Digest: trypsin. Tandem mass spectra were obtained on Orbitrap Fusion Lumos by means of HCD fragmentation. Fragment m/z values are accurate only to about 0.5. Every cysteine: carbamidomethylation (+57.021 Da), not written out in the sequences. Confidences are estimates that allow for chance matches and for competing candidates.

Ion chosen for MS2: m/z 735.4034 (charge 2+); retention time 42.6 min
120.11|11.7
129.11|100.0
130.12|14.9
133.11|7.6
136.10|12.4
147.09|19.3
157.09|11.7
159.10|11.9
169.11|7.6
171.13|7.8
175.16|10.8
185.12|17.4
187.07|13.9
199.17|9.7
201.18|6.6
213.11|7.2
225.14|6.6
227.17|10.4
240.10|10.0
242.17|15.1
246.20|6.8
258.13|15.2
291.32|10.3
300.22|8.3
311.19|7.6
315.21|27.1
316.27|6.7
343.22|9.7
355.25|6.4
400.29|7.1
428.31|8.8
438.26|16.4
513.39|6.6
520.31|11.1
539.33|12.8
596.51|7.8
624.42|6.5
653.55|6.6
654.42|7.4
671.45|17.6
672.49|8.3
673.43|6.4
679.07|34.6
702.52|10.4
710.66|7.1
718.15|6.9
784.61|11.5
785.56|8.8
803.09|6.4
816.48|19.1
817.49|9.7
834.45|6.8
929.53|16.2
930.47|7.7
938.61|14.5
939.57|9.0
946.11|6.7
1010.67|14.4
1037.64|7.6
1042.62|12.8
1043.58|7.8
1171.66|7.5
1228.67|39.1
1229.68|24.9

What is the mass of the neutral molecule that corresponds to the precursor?
M = (m/z − 1.00728) × 2 = 1468.792 Da.

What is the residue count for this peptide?
Residues: 13.

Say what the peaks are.
147.09 y1 +K | 291.32 y3 +GS | 438.26 y4 +F | 539.33 y5 +T | 702.52 y6 +Y | 816.48 y7 +N | 929.53 y8 +L | 1042.62 y9 +L | 1171.66 y10 +E | 1228.67 y11 +G | 679.07 y12++ +K | 242.17 b2 +LK | 428.31 b4 +GE | 654.42 b6 +LL | 129.11 y1-H2O | 225.14 b2-NH3 | 400.29 a4 | 513.39 a5 | 120.11 imm F | 136.10 imm Y | 817.49 y7 iso1 | 930.47 y8 iso1 | 1043.58 y9 iso1 | 1229.68 y11 iso1

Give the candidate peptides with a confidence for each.
#1 LKGELLNYTFGSK (very high)

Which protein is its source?
G domain-containing protein (A0A913XES7), residues 101 to 113.

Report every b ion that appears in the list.
b2, b4 and b6.

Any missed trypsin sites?
1 (after K2).

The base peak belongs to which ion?
You are looking at y1-H2O at m/z 129.11, which corresponds to the last residue (K), charge 1+ after loss of water.